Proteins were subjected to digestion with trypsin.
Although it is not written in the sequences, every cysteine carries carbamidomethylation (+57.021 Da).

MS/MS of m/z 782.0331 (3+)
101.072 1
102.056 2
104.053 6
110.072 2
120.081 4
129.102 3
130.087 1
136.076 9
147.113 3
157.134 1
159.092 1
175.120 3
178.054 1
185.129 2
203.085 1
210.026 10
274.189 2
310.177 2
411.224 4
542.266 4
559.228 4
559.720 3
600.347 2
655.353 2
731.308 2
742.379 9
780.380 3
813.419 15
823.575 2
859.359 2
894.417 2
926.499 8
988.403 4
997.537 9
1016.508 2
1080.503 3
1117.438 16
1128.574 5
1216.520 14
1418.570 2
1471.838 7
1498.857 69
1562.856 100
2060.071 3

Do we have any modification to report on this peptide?
No, there is none to report.

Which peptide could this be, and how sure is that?
YSEHVDQEEVMALASLMTYK
How sure: near certain, 99%

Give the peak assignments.
147.11 y1 | 310.18 y2 | 411.22 y3 | 542.27 y4 | 655.35 y5 | 742.38 y6 | 813.42 y7 | 926.50 y8 | 997.54 y9 | 1128.57 y10 | 731.31 b6 | 859.36 b7 | 988.40 b8 | 1117.44 b9 | 559.23 b9²⁺ | 1216.52 b10 | 1418.57 b12 | 129.10 y1-H2O | 130.09 y1-NH3 | 101.07 immonium Q | 102.06 immonium E | 104.05 immonium M | 110.07 immonium H | 136.08 immonium Y

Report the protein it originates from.
Glutamate dehydrogenase (ACA1_376730, L8HFB5), residues 77 to 96.